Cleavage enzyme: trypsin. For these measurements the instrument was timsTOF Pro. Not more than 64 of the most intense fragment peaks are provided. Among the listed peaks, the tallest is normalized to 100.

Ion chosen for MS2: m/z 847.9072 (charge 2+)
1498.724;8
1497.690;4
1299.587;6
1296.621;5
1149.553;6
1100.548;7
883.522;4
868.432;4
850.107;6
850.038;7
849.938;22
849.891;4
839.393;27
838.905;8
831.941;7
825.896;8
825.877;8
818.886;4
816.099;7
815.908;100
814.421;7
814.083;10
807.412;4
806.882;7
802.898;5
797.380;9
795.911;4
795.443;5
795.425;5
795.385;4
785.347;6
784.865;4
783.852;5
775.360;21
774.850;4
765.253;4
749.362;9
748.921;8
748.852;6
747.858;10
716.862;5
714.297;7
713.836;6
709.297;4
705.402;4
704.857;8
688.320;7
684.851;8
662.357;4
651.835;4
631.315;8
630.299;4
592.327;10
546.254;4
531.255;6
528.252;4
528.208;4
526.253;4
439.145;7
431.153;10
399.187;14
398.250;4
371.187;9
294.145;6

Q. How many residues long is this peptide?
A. 15 amino acid residues.

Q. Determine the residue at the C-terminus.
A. K, lysine.

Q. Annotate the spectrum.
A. 294.15 y2 +M(+15.99)K | 592.33 y5 +RAA | 705.40 y6 +L | 1149.55 y10 | 1296.62 y11 +F | 748.85 y13²⁺ +AQ(+0.98) | 797.38 y14²⁺ +P | 399.19 b4 | 546.25 b5 +F | 630.30 b11²⁺ | 774.85 b14²⁺ +AAM(+15.99) | 528.25 b5-H2O | 714.30 b7-H2O | 815.91 parent-CH4SO²⁺ | 838.91 parent-H2O²⁺ | 839.39 parent-NH3²⁺

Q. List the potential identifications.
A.
1) TPAQ(+0.98)FDAEELRAAM(+15.99)K - very likely, 95%

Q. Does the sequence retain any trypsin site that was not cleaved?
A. The chain stayed uncut after R11, which makes 1.

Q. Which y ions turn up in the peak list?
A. y2, y5, y6, y10, y11, y13 and y14.